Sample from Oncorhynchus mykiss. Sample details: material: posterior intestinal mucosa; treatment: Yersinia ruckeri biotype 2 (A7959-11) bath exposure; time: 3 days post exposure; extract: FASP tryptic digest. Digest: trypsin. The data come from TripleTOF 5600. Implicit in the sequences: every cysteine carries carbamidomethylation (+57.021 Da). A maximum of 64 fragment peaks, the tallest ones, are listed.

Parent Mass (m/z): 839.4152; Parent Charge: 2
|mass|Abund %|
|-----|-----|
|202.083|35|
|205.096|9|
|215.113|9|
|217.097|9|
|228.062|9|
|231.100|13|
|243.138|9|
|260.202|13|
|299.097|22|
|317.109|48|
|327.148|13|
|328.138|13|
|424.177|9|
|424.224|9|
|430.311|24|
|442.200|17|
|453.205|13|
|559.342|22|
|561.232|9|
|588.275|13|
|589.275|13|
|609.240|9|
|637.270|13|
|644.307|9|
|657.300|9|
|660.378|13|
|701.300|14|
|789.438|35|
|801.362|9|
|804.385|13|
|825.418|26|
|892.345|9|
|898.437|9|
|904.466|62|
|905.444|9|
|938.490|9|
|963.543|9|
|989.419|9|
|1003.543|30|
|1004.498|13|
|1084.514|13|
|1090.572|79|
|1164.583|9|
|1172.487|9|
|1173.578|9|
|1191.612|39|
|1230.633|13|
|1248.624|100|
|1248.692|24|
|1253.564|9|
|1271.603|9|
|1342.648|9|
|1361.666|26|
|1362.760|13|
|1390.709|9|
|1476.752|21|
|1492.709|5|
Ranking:
- NSDLGTSVDETEGLIK (confident)
Chemical formula: C69H116N18O30 | Precursor mass error: +3.2 ppm | Explained intensity: 54% | Backbone bonds with an ion: 10 of 15 | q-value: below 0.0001
Annotation: 1248.624 = y12; 1090.572 = y10; 904.466 = y8; 317.109 = b3; 1191.612 = y11; 202.083 = b2; 789.438 = y7; 1003.543 = y9; 430.311 = y4; 299.097 = b3-H2O; 559.342 = y5; 1476.752 = y14; 231.100 = int ET; 1230.633 = y12-H2O; 1173.578 = y11-H2O